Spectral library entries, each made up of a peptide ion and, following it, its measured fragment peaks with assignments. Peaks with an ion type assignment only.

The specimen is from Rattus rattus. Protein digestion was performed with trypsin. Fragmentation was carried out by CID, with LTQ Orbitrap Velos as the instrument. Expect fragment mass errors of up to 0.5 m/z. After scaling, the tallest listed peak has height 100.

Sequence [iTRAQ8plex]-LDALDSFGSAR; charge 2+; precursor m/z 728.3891
(533.36,61) = b2
(534.36,13) = b2 13C
(537.23,4) = y5
(604.36,14) = b3
(605.32,3) = b3 13C
(624.24,100) = y6
(625.26,30) = y6 13C
(689.34,6) = a4
(699.31,5) = b4-H2O
(739.18,9) = y7
(740.22,4) = y7 13C
(832.25,51) = b5
(833.26,16) = b5 13C
(852.24,13) = y8
(853.19,7) = y8 13C
(906.25,3) = y9-NH3
(919.24,3) = b6
(923.15,62) = y9
(924.16,31) = y9 13C
(1038.13,35) = y10
(1039.10,20) = y10 13C
Certainty: 0.99

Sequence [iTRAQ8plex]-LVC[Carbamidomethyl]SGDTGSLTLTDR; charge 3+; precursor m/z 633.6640
(290.32,10) = y2
(391.37,38) = y3
(418.46,38) = b1
(419.59,7) = b1 13C
(482.54,8) = y9++
(486.37,11) = y4-H2O
(504.37,49) = y4
(505.36,16) = y4 13C
(517.42,56) = b2
(518.45,15) = b2 13C
(519.30,49) = b7++
(538.95,35) = b8-H2O++
(568.43,7) = y11++
(587.32,20) = y5-H2O
(588.36,9) = y5-H2O 13C
(591.53,39) = b9++
(605.30,100) = y5
(606.26,27) = y5 13C
(677.25,26) = b3
(678.26,10) = b3 13C
(689.39,54) = b11-H2O++
(691.89,10) = y13++
(698.20,50) = b11++
(718.24,21) = y6
(719.22,8) = y6 13C
(746.33,54) = b4-H2O or b12-H2O++
(754.83,14) = b12++
(805.34,56) = y7 or b13++
Certainty: 0.99

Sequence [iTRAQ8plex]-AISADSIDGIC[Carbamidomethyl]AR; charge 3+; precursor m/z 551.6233
(175.17,2) = y1
(246.21,5) = y2
(346.40,3) = y6++
(376.33,9) = b1
(406.24,46) = y3
(407.26,7) = y3 13C
(416.34,12) = b6-H2O++
(425.17,14) = b6++
(472.88,53) = b7-H2O++
(481.84,13) = b7++
(489.33,33) = b2
(490.46,5) = b2 13C
(519.24,11) = y4
(520.30,3) = y4 13C
(567.89,13) = b9++
(576.30,53) = y5
(577.33,11) = y5 13C
(624.51,40) = b10++
(629.43,2) = b4-H2O
(647.41,8) = b4
(648.43,2) = b4 13C
(673.36,9) = y6-H2O
(674.48,2) = y6-H2O 13C
(691.36,100) = y6
(692.34,27) = y6 13C
(704.68,8) = b11++
(740.12,12) = b12++
(762.49,8) = b5
(763.50,2) = b5 13C
(804.53,5) = y7
(805.52,2) = y7 13C
(849.46,19) = b6
(850.53,5) = b6 13C
(891.47,2) = y8
(962.65,3) = b7
(1134.60,9) = b9
(1135.62,5) = b9 13C
Certainty: 0.99

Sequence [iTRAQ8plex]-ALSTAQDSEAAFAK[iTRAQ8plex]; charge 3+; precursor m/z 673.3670
(376.30,11) = b1
(406.32,2) = y5++
(451.35,100) = y1
(452.37,9) = y1 13C
(489.34,27) = b2
(490.38,4) = b2 13C
(496.31,8) = b7++
(522.31,91) = y2
(523.28,11) = y2 13C
(530.88,12) = b8-H2O++
(539.85,13) = b8++
(576.28,8) = b3
(595.23,32) = b9-H2O++
(604.44,33) = b9++
(630.97,23) = b10-H2O++
(639.95,88) = b10++
(675.55,50) = b11++
(677.49,7) = b4
(740.42,36) = y4
(741.54,8) = y4 13C
(748.73,46) = b12++
(784.63,40) = b13++
(811.55,14) = y5
(812.57,7) = y5 13C
(876.55,16) = b6
(877.55,6) = b6 13C
(974.52,4) = b7-NH3
(991.57,18) = b7
(992.62,5) = b7 13C
(1078.70,3) = b8
(1207.69,6) = b9
(1278.76,2) = b10
(1349.64,4) = b11
Certainty: 0.90